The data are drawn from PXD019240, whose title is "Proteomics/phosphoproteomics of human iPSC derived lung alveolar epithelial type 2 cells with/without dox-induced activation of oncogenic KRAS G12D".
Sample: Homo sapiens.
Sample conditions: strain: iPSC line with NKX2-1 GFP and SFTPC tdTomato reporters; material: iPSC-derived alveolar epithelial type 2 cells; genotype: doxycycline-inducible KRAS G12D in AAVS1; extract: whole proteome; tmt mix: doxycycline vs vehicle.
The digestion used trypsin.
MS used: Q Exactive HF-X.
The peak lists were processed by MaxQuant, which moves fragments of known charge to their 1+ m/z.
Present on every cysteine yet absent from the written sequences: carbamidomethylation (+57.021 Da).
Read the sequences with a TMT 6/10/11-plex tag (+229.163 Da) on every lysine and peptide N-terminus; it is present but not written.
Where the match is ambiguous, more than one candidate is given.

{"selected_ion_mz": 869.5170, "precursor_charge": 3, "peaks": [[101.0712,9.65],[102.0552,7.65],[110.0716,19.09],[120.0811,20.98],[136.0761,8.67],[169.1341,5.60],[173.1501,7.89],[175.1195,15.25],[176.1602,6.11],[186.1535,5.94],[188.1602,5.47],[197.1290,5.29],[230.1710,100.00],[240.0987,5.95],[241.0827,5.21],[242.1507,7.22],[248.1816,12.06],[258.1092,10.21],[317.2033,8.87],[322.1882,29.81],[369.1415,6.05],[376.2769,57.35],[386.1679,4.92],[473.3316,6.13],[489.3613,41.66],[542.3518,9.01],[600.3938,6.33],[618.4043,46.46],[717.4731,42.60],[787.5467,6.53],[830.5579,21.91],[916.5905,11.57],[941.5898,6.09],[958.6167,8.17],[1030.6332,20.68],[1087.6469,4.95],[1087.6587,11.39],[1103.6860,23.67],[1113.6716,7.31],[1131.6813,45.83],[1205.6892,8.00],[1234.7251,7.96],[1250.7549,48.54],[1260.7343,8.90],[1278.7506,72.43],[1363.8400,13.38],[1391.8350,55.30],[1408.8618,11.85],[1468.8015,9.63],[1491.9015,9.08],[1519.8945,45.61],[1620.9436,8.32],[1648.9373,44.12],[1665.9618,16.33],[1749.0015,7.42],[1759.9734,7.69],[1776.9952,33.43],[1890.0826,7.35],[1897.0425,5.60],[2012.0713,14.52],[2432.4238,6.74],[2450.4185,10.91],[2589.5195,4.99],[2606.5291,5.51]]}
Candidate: SLKENTFLQEQLVELK 99%
Modifications: only the fixed ones | Elemental formula: C110[13C]12H203N24[15N]3O34 | Monoisotopic mass: 2605.5299 Da | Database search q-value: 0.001 | Organism: Homo sapiens | Residues whose order the peaks leave open: L2-K3
Explained peaks: {"376.2769": "y1 +K", "489.3613": "y2 +L", "618.4043": "y3 +E", "717.4731": "y4 +V", "830.5579": "y5 +L", "958.6167": "y6 +Q", "1087.6587": "y7 +E", "317.2033": "b1 +S", "787.5467": "b3 +LK", "916.5905": "b4 +E", "1030.6332": "b5 +N", "1131.6813": "b6 +T", "1278.7506": "b7 +F", "1391.8350": "b8 +L", "1519.8945": "b9 +Q", "1648.9373": "b10 +E", "1776.9952": "b11 +Q", "1890.0826": "b12 +L", "600.3938": "y3-H2O", "941.5898": "y6-NH3", "1113.6716": "b6-H2O", "1260.7343": "b7-H2O", "1759.9734": "b11-NH3", "1103.6860": "a6", "1250.7549": "a7", "1363.8400": "a8", "1491.9015": "a9", "1620.9436": "a10", "1749.0015": "a11", "240.0987": "internal-QE-H2O", "242.1507": "internal-LQ", "258.1092": "internal-QE", "386.1679": "internal-QEQ", "101.0712": "imm Q", "102.0552": "imm E", "120.0811": "imm F", "230.1710": "cleaved tag"}